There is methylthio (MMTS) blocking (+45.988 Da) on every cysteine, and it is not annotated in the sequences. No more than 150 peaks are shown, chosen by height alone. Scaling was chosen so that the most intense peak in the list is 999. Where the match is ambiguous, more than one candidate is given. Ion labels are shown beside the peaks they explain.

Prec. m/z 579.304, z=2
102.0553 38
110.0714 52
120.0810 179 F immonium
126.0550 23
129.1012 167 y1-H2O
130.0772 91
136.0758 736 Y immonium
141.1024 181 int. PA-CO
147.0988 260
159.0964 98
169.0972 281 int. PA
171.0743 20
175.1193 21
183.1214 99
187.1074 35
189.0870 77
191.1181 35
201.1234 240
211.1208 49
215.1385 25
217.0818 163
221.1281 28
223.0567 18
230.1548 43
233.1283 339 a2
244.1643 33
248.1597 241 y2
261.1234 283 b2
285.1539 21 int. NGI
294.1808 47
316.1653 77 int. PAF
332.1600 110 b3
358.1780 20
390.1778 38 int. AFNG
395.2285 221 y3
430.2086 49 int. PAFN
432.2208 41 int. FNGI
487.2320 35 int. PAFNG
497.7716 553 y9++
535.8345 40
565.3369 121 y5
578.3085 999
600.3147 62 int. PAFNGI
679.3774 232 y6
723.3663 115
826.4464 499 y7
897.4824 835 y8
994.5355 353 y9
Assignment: YPAFNGIFTK
Confidence in the match: 0.99
Modified residues: none; Molecular formula: C57H80N12O14; Calculated mass: 1156.5917 Da; Matched intensity: 68%; Observed mass: 1156.593 Da; Order not shown by the fragments: G6-I7, T9-K10

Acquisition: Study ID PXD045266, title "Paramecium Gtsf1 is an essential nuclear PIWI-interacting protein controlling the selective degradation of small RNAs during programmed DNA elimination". Taxonomy: Paramecium triaurelia. The study asks how germline-specific scnRNAs are selected during programmed DNA elimination in Paramecium and identifies Gtsf1 as a Ptiwi09 partner. For the proteomics, 3xFLAG-Ptiwi09-expressing cells and non-transformed control cells near the onset of autogamy were used for anti-FLAG immunoprecipitation. Co-purified proteins were compared by label-free MS: four Ptiwi09 IP replicates against two control IP replicates. Recorded for this sample: strain: 51; material: whole cells; time: about 1.5 h before onset of autogamy; extract: anti-FLAG immunoprecipitation. The proteins had been digested by trypsin. Data were collected on LTQ Orbitrap Elite.